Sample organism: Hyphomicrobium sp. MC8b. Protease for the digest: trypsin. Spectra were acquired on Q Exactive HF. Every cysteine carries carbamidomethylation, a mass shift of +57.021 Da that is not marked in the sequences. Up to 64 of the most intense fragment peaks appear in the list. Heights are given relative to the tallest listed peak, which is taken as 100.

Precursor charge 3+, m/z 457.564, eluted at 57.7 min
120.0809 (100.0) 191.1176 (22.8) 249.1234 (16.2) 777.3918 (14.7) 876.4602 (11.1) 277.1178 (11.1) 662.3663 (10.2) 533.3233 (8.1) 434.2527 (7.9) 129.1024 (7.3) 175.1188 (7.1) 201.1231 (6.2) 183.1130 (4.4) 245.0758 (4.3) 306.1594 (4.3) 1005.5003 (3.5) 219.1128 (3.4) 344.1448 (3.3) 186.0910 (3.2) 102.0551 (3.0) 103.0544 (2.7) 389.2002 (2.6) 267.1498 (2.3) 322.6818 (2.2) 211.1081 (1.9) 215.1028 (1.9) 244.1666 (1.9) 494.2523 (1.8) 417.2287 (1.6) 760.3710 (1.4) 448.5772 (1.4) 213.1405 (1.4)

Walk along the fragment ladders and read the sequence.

The precursor has m/z 457.564 and charge 3+, which gives a neutral mass of 1369.670 Da.

We read the y series from the C-terminus, starting from water plus a proton (19.018):
y1 175.1188: +156.1010 = R
y2 306.1594: +131.0406 = M
y3 434.2527: +128.0933 = K
y4 533.3233: +99.0706 = V
y5 662.3663: +129.0430 = E
y6 777.3918: +115.0255 = D
y7 876.4602: +99.0684 = V
y8 1005.5003: +129.0401 = E
From: last y ion; to: whole peptide (MH+); difference: 365.18 = residues left unassigned

Together the steps give [365.18 Da]EVDEVKMR, with each open stretch written as its mass.

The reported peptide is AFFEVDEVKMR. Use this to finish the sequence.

365.18 Da is AFF, whose residues add up to 365.174.
Its calculated mass is 1369.670 Da, and the precursor gives 1369.670.

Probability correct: 0.99
Fragment assignments: E immonium 102.0551, F immonium 120.0809, y1 175.1188, a2 191.1176, int VD 215.1028, b2 219.1128, int DE 245.0758, int FE-CO 249.1234, int FE 277.1178, y2 306.1594, y5-H2O²⁺ 322.6818, int EVD 344.1448, y6²⁺ 389.2002, y3-NH3 417.2287, y3 434.2527, y8-H2O²⁺ 494.2523, y4 533.3233, y5 662.3663, y6-NH3 760.3710, y6 777.3918, y7 876.4602, y8 1005.5003